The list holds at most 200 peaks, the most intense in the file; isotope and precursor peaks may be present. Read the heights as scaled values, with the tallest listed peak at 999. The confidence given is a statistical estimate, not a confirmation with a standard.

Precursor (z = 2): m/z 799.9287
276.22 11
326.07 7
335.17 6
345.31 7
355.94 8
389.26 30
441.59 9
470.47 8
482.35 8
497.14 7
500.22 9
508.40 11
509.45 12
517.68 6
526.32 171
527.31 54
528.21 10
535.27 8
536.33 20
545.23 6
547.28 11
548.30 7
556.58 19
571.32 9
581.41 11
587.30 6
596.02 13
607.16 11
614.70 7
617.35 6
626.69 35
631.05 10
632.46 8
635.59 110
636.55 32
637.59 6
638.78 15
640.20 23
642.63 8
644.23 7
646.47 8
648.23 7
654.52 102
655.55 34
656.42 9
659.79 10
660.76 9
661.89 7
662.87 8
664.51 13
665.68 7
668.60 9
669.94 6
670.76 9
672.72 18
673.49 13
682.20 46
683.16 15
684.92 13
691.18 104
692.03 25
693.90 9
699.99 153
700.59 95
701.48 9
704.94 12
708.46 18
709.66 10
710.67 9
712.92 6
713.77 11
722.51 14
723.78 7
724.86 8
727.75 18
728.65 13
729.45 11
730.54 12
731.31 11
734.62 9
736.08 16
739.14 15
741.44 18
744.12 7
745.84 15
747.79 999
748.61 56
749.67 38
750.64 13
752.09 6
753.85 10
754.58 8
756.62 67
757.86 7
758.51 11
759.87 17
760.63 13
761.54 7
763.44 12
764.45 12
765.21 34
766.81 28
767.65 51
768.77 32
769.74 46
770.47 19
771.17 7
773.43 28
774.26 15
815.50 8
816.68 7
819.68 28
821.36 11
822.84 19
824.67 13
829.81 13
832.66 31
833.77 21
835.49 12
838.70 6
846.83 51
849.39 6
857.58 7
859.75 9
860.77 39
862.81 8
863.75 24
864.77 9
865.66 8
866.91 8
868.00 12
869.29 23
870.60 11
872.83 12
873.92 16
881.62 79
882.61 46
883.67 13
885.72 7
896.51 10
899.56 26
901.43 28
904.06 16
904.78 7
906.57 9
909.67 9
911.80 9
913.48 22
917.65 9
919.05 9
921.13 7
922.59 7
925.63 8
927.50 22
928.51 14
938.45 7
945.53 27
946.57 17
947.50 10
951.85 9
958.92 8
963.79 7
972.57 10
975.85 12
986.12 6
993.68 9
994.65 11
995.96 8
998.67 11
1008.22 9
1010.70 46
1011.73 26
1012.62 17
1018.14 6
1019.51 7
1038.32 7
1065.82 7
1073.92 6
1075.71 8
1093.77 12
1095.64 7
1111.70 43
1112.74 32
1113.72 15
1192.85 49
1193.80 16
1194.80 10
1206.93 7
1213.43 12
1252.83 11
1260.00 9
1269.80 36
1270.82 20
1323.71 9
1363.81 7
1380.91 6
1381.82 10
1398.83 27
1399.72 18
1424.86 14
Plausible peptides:
1. TVEGTTENIKHLTR (confident, 99%)
Formula: C67H115N21O24
Calculated mass: 1597.8424 Da
Precursor mass error: +0.3 ppm
Matched intensity: 28%
Bonds covered: 9 of 13
Order not shown by the fragments: T1-V2, G4-T5, L12-R14
Peak annotations:
- y3+, 389.26
- y4+, 526.32
- y4+ M+1, 527.31
- y11++, 635.59
- y5+, 654.52
- y5+ M+1, 655.55
- y12-H2O++, 691.18
- y12++, 699.99
- y6+, 767.65
- y6+ M+1, 768.77
- y7-H2O+, 863.75
- y7-H2O+ M+1, 864.77
- y7+, 881.62
- y7+ M+1, 882.61
- b9-H2O+, 927.50
- b9+, 945.53
- b9+ M+1, 946.57
- y8+, 1010.70
- y8+ M+1, 1011.73
- y9+, 1111.70
- y9+ M+1, 1112.74
- y11+, 1269.80
- y11+ M+1, 1270.82
- y12+, 1398.83
- y12+ M+1, 1399.72

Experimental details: The biological material was derived from Gallus gallus. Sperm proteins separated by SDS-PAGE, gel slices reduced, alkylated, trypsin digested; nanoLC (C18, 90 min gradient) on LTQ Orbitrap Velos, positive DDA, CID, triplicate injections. Peptides were generated by digestion with trypsin. Analysis was carried out on LTQ Orbitrap Velos. Fragment m/z values are accurate only to about 0.5.